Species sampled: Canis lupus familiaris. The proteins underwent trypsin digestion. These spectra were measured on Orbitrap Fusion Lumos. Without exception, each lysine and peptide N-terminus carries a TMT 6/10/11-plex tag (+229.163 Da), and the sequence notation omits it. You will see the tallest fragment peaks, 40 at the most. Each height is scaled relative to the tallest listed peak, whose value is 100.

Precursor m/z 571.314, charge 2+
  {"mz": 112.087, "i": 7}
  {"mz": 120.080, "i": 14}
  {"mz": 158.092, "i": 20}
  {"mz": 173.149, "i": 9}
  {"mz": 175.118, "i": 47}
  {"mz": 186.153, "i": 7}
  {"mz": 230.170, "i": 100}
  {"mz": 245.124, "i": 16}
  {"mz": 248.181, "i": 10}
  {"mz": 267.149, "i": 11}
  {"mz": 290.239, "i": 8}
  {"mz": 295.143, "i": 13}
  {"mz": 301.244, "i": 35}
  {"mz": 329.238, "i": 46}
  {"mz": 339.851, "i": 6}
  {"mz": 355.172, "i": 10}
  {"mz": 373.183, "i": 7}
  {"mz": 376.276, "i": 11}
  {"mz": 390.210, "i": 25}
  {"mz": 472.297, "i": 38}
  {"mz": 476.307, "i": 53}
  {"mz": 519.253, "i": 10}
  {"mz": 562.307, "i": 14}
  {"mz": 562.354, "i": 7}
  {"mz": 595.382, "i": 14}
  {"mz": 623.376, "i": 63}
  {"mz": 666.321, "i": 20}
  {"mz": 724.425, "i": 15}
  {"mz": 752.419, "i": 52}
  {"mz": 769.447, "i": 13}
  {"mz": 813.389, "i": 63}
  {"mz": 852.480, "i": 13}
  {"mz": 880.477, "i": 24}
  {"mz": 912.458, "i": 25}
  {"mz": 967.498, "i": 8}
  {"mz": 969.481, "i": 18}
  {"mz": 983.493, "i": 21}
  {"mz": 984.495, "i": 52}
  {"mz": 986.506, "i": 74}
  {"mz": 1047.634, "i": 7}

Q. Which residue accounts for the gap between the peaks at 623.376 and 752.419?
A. Gap: 129.043 | Match: glutamate (E) | Residue mass: 129.043

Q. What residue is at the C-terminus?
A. Arginine, symbol R.

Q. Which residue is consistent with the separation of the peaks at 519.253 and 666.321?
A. The spacing comes out at 147.068. That corresponds to phenylalanine (F), residue mass 147.068.

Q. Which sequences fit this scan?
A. VFFEQSR (99%)

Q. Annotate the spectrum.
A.
mz,ion
112.087,immonium R-17
120.080,immonium F
158.092,y1-17
175.118,y1
230.170,tag ion
245.124,y2-17
267.149,int. FF-28
295.143,int. FF
301.244,a1
329.238,b1
373.183,y3-17
390.210,y3
476.307,b2
519.253,y4
562.307,prec-18^2
595.382,a3
623.376,b3
666.321,y5
724.425,a4
752.419,b4
813.389,y6
852.480,a5
880.477,b5

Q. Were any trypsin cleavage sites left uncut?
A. Missed sites: 0.

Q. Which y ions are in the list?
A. y1, y3, y4, y5 and y6.